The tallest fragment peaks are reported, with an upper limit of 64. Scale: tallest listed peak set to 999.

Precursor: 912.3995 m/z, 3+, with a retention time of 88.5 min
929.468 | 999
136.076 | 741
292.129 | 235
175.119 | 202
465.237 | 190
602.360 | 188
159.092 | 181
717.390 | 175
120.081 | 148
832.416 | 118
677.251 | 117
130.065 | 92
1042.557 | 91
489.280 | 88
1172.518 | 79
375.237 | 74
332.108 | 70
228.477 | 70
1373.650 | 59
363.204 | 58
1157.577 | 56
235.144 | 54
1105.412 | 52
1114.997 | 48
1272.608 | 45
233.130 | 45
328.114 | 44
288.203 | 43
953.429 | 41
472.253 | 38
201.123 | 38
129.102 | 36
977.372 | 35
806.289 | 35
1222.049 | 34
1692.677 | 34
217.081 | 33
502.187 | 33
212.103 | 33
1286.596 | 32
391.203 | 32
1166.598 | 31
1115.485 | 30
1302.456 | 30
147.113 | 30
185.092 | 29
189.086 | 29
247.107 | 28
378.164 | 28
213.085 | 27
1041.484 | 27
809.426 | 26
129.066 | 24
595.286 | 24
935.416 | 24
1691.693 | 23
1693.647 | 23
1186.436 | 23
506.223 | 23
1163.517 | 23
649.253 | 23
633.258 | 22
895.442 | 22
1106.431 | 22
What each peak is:
- 175.119: y1
- 288.203: y2
- 375.237: y3
- 489.280: y4
- 602.360: y5
- 717.390: y6
- 832.416: y7
- 929.468: y8
- 465.237: y8(2+)
- 1042.557: y9
- 1157.577: y10
- 1272.608: y11
- 1373.650: y12
- 1115.485: y19(2+)
- 129.066: b2
- 292.129: b3
- 391.203: b4
- 506.223: b5
- 806.289: b7
- 1105.412: b10
- 1693.647: b15
- 472.253: y4-NH3
- 363.204: a4
- 185.092: internal PD-CO
- 189.086: internal TD-CO
- 201.123: internal SI
- 213.085: internal PD
- 217.081: internal TD
- 328.114: internal PDD
- 332.108: internal TDD
- 378.164: internal YVD
- 120.081: F immonium
- 136.076: Y immonium
- 159.092: W immonium
Top hit: AGYVDFENGQWATDDIPDDLNSIR, carrying an aluminium ion in place of three protons (+23.958 Da) at an undetermined site 0.90
From protein: Double-stranded RNA-specific adenosine deaminase (ADAR, P55265)
Protein's organism: Homo sapiens

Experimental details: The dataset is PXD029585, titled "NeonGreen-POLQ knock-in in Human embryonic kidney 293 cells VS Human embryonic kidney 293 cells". Biological source: Homo sapiens. Conditions of this sample: strain: HEK-293T; material: nuclear extract; extract: mNeonGreen-Trap immunoprecipitation. The digest was prepared with trypsin. Acquisition details: instrument Orbitrap Exploris 480, fragmentation HCD.